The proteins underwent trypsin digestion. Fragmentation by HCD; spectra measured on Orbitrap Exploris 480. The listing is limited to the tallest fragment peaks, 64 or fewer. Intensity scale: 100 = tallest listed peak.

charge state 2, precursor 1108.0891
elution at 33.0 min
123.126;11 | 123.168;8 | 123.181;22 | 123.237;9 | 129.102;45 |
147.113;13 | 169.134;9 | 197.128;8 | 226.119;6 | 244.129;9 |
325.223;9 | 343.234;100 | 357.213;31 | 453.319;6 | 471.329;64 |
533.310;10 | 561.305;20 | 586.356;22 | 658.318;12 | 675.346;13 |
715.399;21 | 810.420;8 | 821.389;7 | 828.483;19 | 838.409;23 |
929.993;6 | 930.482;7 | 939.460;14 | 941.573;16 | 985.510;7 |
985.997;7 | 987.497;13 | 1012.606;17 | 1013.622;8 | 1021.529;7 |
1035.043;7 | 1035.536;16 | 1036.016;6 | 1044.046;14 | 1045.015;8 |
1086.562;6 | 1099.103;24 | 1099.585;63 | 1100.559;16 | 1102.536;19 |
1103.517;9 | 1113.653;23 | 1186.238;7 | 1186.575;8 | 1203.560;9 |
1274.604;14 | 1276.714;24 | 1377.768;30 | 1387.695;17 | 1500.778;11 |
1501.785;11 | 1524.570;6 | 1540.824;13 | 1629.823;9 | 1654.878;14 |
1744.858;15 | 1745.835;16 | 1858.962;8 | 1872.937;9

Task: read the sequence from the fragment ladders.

Charge 2+ and m/z 1108.0891 put the neutral mass of the precursor at 2214.164 Da.

Reading from the C-terminal end, the y series starts at water plus a proton (19.018):
y1 147.113: +128.095 = K
y3 343.234: +196.121 = a gap consistent with P + V
y4 471.329: +128.095 = K
y5 586.356: +115.027 = D
y6 715.399: +129.043 = E
y7 828.483: +113.084 = L/I
y8 941.573: +113.090 = L/I
y9 1012.606: +71.033 = A
y10 1113.653: +101.047 = T
y11 1276.714: +163.061 = Y
y12 1377.768: +101.054 = T
y13 1540.824: +163.056 = Y
y14 1654.878: +114.054 = N
y16 1858.962: +204.084 = a gap consistent with F + G
Intact peptide (MH+) less the final y ion: 356.21 = an unresolved gap

b series (read from the N-terminus; start 1.007, a proton):
b? 357.213: +356.206 = an unresolved gap
b? 561.305: +204.092 = a gap consistent with F + G
b? 675.346: +114.041 = N
b? 838.409: +163.063 = Y
b? 939.460: +101.051 = T
b? 1102.536: +163.076 = Y
b? 1274.604: +172.068 = a gap consistent with A + T, or D + G
b? 1387.695: +113.091 = L/I
b? 1500.778: +113.083 = L/I
b? 1629.823: +129.045 = E
b? 1744.858: +115.035 = D
b? 1872.937: +128.079 = K
From: last b ion; to: whole peptide (MH+ - H2O); difference: 324.22 = an unresolved gap

Sequence with mass gaps: <gap 356.206><gap 204.092>NYTYTALLEDK<gap 196.121>K. Mass does not tell L from I, so L stands for either.

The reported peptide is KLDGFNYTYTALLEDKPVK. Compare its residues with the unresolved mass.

- KLD: calculated 356.206, observed 356.206
- GF: calculated 204.090, observed 204.092
- PV: calculated 196.121, observed 196.121
The whole peptide comes to 2214.157 Da, against 2214.164 measured.

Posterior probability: 99%
Interpreted peaks:
- 129.102: y1-18
- 147.113: y1
- 169.134: internal-PV-28
- 197.128: internal-PV
- 244.129: internal-DK
- 325.223: y3-18
- 343.234: y3
- 357.213: b3
- 453.319: y4-18
- 471.329: y4
- 533.310: a5
- 561.305: b5
- 586.356: y5
- 658.318: b6-17
- 675.346: b6
- 715.399: y6
- 810.420: a7
- 821.389: b7-17
- 828.483: y7
- 838.409: b7
- 929.993: y16^2
- 939.460: b8
- 941.573: y8
- 985.510: b17^2
- 987.497: y17^2
- 1012.606: y9
- 1035.043: b18^2
- 1035.536: y18-17^2
- 1044.046: y18^2
- 1099.585: prec-17^2
- 1102.536: b9
- 1113.653: y10
- 1203.560: b10
- 1274.604: b11
- 1276.714: y11
- 1377.768: y12
- 1387.695: b12
- 1500.778: b13
- 1501.785: b13 13C
- 1540.824: y13
- 1629.823: b14
- 1654.878: y14
- 1744.858: b15
- 1858.962: y16
- 1872.937: b16